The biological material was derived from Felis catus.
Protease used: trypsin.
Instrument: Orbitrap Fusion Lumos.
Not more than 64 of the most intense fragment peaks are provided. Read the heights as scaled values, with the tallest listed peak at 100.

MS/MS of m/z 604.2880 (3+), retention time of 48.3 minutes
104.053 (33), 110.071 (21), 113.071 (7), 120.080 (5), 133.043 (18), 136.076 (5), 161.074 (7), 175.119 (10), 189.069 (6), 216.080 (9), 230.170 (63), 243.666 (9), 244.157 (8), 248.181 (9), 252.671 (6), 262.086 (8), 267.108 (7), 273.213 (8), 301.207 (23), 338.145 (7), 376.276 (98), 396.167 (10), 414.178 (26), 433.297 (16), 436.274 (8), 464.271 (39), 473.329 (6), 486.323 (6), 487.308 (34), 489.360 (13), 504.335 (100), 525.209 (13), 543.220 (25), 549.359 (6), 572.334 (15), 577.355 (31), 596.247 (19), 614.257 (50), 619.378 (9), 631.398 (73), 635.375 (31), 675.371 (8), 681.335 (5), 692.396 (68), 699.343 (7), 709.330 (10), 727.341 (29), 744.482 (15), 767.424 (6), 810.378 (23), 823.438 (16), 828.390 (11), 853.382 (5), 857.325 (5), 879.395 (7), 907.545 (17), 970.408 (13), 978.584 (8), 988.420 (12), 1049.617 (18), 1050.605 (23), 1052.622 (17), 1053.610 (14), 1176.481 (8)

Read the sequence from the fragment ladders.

The precursor m/z of 604.2880 at charge 3+ translates to a neutral mass of 1809.842 Da.

y ladder, starting at 19.018 for water plus a proton, read from the C-terminus:
y1 376.276: +357.258 = K(+229.16)
y2 504.335: +128.059 = Q
y3 635.375: +131.040 = M
y4 692.396: +57.021 = G
y5 823.438: +131.042 = M
Interval from the last y ion to the full peptide (MH+): 987.41 = an unread stretch

b series, read from the N-terminus, beginning at a proton (1.007):
b? 414.178: +413.171 = an unread stretch
b? 543.220: +129.042 = E
b? 614.257: +71.037 = A
b? 727.341: +113.084 = L/I
b? 828.390: +101.049 = T
b? 988.420: +160.030 = C(+57.02)
b? 1176.481: +188.061 = a gap that may be G + M, or S + T (this step gives no order)
(MH+ - H2O) less the final b ion: 616.36 = an unread stretch

Result: [413.171 Da]EALTC[+57.0215]MGMQK[+229.1629], incomplete where a mass is shown. Read L as L or I.

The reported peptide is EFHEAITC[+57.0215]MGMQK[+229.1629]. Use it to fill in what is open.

EFH accounts for the 413.171 gap (calc. 413.170).
Whole peptide: calculated 1809.841 Da, measured 1809.842.

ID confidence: 99%
Assigned peaks: 104.053 = imm M, 110.071 = imm H, 120.080 = imm F, 133.043 = imm C(cam), 161.074 = internal-MG-CO, 189.069 = internal-MG, 230.170 = cleaved tag, 244.157 = y_2-NH3++, 252.671 = y_2++, 262.086 = internal-TC[+57.0215], 267.108 = internal-HE, 338.145 = internal-HEA, 376.276 = y_1, 396.167 = b_3-H2O, 414.178 = b_3, 486.323 = y_2-H2O, 487.308 = y_2-NH3, 504.335 = y_2, 525.209 = b_4-H2O, 543.220 = b_4, 596.247 = b_5-H2O, 614.257 = b_5, 635.375 = y_3, 675.371 = y_4-NH3, 692.396 = y_4, 699.343 = y_10++, 709.330 = b_6-H2O, 727.341 = b_6, 810.378 = b_7-H2O, 823.438 = y_5, 828.390 = b_7, 970.408 = b_8-H2O, 988.420 = b_8, 1176.481 = b_10